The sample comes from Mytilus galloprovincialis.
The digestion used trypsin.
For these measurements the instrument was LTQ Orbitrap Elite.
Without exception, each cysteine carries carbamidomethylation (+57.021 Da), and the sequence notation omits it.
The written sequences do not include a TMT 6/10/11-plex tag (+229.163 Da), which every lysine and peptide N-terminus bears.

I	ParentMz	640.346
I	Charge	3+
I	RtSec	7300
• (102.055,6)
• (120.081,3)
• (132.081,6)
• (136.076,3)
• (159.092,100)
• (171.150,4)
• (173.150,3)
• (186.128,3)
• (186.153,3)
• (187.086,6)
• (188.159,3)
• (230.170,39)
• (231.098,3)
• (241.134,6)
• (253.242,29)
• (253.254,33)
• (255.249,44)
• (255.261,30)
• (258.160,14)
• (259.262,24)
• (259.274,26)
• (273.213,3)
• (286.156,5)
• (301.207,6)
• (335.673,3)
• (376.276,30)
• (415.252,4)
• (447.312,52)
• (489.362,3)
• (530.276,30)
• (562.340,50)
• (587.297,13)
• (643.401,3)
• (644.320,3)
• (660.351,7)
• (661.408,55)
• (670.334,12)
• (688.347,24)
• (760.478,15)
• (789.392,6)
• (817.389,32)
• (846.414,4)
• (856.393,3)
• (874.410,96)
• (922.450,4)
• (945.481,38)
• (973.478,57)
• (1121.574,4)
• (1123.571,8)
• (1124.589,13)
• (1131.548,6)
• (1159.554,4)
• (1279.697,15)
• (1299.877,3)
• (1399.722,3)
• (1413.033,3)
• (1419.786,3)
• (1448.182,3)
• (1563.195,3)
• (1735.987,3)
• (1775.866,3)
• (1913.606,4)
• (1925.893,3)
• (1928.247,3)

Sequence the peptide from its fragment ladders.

Precursor at m/z 640.346 and 3+, hence neutral mass 1918.016 Da.

y ladder (C-terminus first), start = water + proton (19.018):
y1 376.276: +357.258 = K(+229.16)
y2 447.312: +71.036 = A
y3 562.340: +115.028 = D
y4 661.408: +99.068 = V
y5 760.478: +99.070 = V
Intact peptide (MH+) less the final y ion: 1158.55 = an unread stretch

b series, N-terminal end first, starting from the mass of a proton (1.007):
b1 301.207: +300.200 = A with the terminal +229.16
b2 415.252: +114.045 = N
b3 530.276: +115.024 = D
b4 587.297: +57.021 = G
b5 688.347: +101.050 = T
b6 817.389: +129.042 = E
b7 874.410: +57.021 = G
b8 973.478: +99.068 = V
b9 1159.554: +186.076 = W

ANDGTEGVWVVDAK, calculated mass 1918.020 Da, is the peptide that was matched.

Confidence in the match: 99%
Peak assignments: 102.06 = imm. E | 159.09 = imm. W | 230.17 = intact tag | 231.10 = TE internal | 258.16 = VW-CO internal | 273.21 = a1 | 286.16 = VW internal | 301.21 = b1 | 376.28 = y1 | 415.25 = b2 | 447.31 = y2 | 530.28 = b3 | 562.34 = y3 | 587.30 = b4 | 643.40 = y4-H2O | 660.35 = a5 | 661.41 = y4 | 670.33 = b5-H2O | 688.35 = b5 | 760.48 = y5 | 789.39 = a6 | 817.39 = b6 | 846.41 = a7 | 856.39 = b7-H2O | 874.41 = b7 | 945.48 = a8 | 973.48 = b8 | 1159.55 = b9